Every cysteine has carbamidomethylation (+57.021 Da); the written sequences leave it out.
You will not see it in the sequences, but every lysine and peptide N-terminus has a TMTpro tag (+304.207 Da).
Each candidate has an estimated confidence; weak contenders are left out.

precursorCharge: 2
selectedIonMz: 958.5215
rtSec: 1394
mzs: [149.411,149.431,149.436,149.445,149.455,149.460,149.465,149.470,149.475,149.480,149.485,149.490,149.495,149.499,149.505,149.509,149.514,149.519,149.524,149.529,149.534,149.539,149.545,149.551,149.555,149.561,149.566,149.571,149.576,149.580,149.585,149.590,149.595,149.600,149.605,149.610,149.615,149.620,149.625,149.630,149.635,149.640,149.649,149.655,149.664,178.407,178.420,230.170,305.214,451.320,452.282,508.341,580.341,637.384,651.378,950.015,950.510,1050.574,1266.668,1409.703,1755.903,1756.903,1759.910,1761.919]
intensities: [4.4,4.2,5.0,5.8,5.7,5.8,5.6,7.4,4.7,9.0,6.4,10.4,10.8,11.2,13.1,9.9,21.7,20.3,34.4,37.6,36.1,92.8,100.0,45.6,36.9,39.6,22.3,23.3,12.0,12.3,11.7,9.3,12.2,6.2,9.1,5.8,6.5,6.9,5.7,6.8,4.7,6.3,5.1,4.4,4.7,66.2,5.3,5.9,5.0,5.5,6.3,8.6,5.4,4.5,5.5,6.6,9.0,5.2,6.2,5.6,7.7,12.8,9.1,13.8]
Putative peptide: FQASQGENLEGK 90%
Modified residues: only the fixed ones
Molecular formula: C71[13C]14H136N18[15N]4O27
Calculated mass: 1915.0296 Da
Precursor error: -0.6 ppm
Explained intensity: 6%
Bond coverage: 7 of 11
Protein: Pogo transposable element with ZNF domain (POGZ, Q7Z3K3)
Protein positions: 1010-1021
Organism: Homo sapiens
Order taken from the database: S4-Q5, G6-L9
Ions assigned:
305.214 → cleaved tag
451.320 → y1
452.282 → b1
508.341 → y2
580.341 → b2
637.384 → y3
651.378 → b3
950.015 → p-NH3++
950.510 → p-NH3++ M+1
1050.574 → y7

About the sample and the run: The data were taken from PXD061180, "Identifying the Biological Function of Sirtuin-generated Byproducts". Sampled organism(s): Homo sapiens. Recorded for this sample: strain: HCT116; material: cell lysate; extract: soluble fraction after 48-58 °C heat gradient; multiplexed treatments: water control, O-acetyl-ADP-ribose, ADP-ribose, nicotinamide, NAD, AMP (1 mM each). Cleavage enzyme: trypsin. Recorded with HCD fragmentation (instrument: Orbitrap Fusion Lumos).